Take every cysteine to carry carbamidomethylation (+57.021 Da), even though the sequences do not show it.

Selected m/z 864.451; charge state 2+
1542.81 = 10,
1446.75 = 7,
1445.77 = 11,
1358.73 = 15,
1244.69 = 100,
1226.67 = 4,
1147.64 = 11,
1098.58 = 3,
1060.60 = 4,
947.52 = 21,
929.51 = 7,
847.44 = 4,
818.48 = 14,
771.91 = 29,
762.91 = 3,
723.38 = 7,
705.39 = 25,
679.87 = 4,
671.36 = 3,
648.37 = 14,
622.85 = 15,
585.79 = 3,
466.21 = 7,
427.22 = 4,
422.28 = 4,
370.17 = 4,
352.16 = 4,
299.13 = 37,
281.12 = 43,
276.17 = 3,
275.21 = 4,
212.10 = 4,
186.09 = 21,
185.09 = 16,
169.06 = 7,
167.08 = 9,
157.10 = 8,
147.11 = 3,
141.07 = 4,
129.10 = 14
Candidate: ANPSNPSIELGPEFKK
Confidence: 99%
Also possible: none in contention
Calculated monoisotopic mass: 1726.8890 Da
Backbone bonds with an ion: 13 of 15
Residues the ladder does not order: A1-N2, P12-E13
Annotation: {"129.10": "y1-H2O", "147.11": "y1", "157.10": "PS-CO internal", "167.08": "PS-H2O internal", "169.06": "b2-NH3", "185.09": "PS internal", "186.09": "b2", "212.10": "NP internal", "275.21": "y2", "276.17": "FK internal", "281.12": "NPS-H2O internal", "299.13": "NPS internal", "352.16": "b4-H2O", "370.17": "b4", "422.28": "y3", "427.22": "PSIE internal", "466.21": "b5-H2O", "622.85": "y11++", "648.37": "y5", "671.36": "y12-NH3++", "679.87": "y12++", "705.39": "y6", "723.38": "y13++", "762.91": "y14-H2O++", "771.91": "y14++", "818.48": "y7", "929.51": "y8-H2O", "947.52": "y8", "1060.60": "y9", "1147.64": "y10", "1226.67": "y11-H2O", "1244.69": "y11", "1358.73": "y12", "1445.77": "y13", "1542.81": "y14"}

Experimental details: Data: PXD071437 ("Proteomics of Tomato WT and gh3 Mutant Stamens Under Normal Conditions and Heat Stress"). This one is from Solanum lycopersicum. Digestion: trypsin. These spectra were measured on Q Exactive.